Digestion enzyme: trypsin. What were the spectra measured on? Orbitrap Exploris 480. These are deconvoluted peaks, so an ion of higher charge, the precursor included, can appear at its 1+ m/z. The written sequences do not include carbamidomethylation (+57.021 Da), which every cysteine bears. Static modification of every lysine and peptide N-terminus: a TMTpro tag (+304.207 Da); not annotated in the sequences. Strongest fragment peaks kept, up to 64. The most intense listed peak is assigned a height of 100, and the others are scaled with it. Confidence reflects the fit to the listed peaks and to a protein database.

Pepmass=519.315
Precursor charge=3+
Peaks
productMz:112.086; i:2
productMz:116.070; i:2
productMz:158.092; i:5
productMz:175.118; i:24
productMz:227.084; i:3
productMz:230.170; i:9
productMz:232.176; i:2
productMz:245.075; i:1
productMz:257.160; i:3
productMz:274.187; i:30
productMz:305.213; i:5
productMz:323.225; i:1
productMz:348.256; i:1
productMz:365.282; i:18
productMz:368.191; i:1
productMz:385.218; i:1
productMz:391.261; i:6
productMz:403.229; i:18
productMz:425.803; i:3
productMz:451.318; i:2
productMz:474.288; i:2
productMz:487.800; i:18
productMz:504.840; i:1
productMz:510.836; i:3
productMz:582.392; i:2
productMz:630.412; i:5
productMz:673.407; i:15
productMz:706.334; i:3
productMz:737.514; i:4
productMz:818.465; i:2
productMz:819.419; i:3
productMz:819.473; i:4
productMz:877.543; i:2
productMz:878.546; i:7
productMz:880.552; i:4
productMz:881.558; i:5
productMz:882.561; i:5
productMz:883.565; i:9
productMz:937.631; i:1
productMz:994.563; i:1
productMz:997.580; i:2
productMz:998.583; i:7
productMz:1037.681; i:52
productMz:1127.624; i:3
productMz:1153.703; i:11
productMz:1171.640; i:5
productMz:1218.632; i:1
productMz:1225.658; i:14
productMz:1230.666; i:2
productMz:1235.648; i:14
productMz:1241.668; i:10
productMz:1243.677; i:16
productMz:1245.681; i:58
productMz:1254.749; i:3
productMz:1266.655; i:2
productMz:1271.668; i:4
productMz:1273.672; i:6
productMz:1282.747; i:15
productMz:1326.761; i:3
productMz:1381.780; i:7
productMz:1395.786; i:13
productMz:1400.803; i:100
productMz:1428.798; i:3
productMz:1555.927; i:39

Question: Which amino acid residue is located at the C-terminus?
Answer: R, that is, arginine.

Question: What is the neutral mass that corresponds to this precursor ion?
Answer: Multiplying (m/z − 1.00728) by 3 gives a neutral mass of 1554.923 Da.

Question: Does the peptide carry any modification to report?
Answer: No.

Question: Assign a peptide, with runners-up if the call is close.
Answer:
1) KLSTDEVR - 99%

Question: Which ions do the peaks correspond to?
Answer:
parent	1555.93
y2	274.19
y1	175.12
y3	403.23
b6	1282.75
b5	1153.70
tag ion	305.21
y1-NH3	158.09
b1	737.51
y6	706.33
b4-H2O^2	510.84
y2-NH3	257.16
a6	1254.75
b2^2	425.80
y7	819.42
R-NH3 immonium	112.09
b3	937.63
y3-H2O	385.22

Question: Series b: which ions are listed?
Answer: b1, b2, b3, b5 and b6.

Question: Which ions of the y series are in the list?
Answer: y1, y2, y3, y6 and y7.

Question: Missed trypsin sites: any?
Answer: Cleavage was missed after K1, for a total of 1.

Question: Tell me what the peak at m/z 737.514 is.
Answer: m/z 737.514 is labelled b1, which refers to the first residue (K), charge 1+.